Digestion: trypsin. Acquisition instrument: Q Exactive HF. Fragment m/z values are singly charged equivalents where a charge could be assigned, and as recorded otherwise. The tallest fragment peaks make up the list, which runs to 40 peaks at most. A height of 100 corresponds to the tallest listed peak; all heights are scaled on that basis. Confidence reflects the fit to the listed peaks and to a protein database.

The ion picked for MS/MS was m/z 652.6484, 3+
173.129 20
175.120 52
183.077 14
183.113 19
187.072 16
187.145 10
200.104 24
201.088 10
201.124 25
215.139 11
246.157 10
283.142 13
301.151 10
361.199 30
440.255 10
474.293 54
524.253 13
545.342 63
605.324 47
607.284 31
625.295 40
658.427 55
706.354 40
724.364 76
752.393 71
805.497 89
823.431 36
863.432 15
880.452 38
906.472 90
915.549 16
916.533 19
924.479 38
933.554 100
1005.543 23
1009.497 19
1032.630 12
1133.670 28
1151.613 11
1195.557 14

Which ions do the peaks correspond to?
{"175.120": "y1+", "361.199": "y2+", "605.324": "y4+", "752.393": "y5+", "880.452": "y6+", "1009.497": "y7+", "1195.557": "y9+", "200.104": "b2+", "301.151": "b3+", "863.432": "y6-NH3+", "183.077": "b2-NH3+", "283.142": "b3-H2O+"}

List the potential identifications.
- AQTLAEFGEEQFMLWR (0.99)

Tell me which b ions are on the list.
b2 and b3.

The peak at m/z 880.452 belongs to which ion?
At m/z 880.452 the ion is y6+, which denotes the last 6 residues (QFMLWR), charge 1+.